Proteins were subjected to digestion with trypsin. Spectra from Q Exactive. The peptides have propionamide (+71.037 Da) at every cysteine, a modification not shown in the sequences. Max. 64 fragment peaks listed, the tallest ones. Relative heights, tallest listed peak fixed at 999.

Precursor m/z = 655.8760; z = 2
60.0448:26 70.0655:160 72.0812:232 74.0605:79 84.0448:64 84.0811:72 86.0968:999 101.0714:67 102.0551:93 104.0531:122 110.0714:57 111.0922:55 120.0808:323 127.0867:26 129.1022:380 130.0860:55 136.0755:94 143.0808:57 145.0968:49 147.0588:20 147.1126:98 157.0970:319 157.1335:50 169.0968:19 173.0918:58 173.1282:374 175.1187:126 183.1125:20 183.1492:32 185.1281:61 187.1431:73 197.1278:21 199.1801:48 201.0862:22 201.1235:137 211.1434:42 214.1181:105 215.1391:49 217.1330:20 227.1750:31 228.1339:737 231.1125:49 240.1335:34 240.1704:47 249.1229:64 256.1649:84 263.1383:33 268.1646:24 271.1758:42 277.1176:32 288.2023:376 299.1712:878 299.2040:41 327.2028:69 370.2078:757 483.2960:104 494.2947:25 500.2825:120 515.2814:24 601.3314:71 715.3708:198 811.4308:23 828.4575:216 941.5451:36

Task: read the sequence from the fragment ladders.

Precursor m/z 655.8760 at 2+ works out to 1309.737 Da neutral mass.

y fragments, read from the C-terminus, starting with one water and one proton (19.018):
y1 175.1187: +156.1009 = R
y2 288.2023: +113.0836 = L/I
y4 500.2825: +212.0802 = perhaps D + P (order unknown)
y5 601.3314: +101.0489 = T
y6 715.3708: +114.0394 = N
y7 828.4575: +113.0867 = L/I
y8 941.5451: +113.0876 = L/I
From the final y ion to the whole peptide (MH+): 369.20 = a stretch of undetermined residues

The b-ion series, read from the N-terminus, with a start of 1.007 (one proton):
b? 157.0970: +156.0897 = perhaps R, or G + V (order unknown)
b? 228.1339: +71.0369 = A
b? 299.1712: +71.0373 = A
b? 370.2078: +71.0366 = A
b? 483.2960: +113.0882 = L/I

These singly charged ions give only part of the sequence: (156.0897 Da)AAALLNT(212.0802 Da)LR. L stands for leucine or isoleucine, which have the same mass.

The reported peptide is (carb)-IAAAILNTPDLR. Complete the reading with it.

156.0897: (carb)-I, 156.090 by calculation
212.0802: PD, 212.080 by calculation
Peptide mass: 1309.735 Da (calculated).

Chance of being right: 0.90
Peak assignments: 175.1187 is y1, 288.2023 is y2, 500.2825 is y4, 601.3314 is y5, 715.3708 is y6, 828.4575 is y7, 941.5451 is y8, 157.0970 is b1, 228.1339 is b2, 299.1712 is b3, 370.2078 is b4, 483.2960 is b5, 811.4308 is y7-NH3, 129.1022 is a1, 271.1758 is a3, 143.0808 is internal AA, 157.1335 is internal AI-CO, 185.1281 is internal AI, 199.1801 is internal IL-CO, 214.1181 is internal AAA, 227.1750 is internal IL, 256.1649 is internal AAI, 327.2028 is internal AAAI, 70.0655 is imm. P, 74.0605 is imm. T, 86.0968 is imm. L/I